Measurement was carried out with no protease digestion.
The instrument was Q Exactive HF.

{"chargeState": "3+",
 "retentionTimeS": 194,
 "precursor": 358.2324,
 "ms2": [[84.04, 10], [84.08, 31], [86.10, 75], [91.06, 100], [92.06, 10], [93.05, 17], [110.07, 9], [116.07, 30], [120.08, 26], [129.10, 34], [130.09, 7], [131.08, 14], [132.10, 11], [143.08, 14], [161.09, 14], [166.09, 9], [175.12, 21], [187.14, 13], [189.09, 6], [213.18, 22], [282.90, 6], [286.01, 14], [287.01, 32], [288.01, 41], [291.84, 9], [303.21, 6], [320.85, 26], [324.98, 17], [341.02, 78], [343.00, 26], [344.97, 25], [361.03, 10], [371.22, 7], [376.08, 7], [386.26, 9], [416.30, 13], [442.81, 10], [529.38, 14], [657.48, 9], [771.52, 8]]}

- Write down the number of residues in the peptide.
  9 residues.

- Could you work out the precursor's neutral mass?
  From (m/z − 1.00728) × 3 we get 1071.675 Da.

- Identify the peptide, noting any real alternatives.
  STLNKLIKR (confidence 99%)

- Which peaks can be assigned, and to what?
  y1 = 175.12; y2 = 303.21; y3 = 416.30; y4 = 529.38; y5 = 657.48; y6 = 771.52; y6^2+ = 386.26; y7^2+ = 442.81; b2 = 189.09; a2 = 161.09; imm. K-17 = 84.08; imm. L/I = 86.10

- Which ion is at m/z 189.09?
  m/z 189.09 is labelled b2, which refers to the first 2 residues (ST), charge 1+.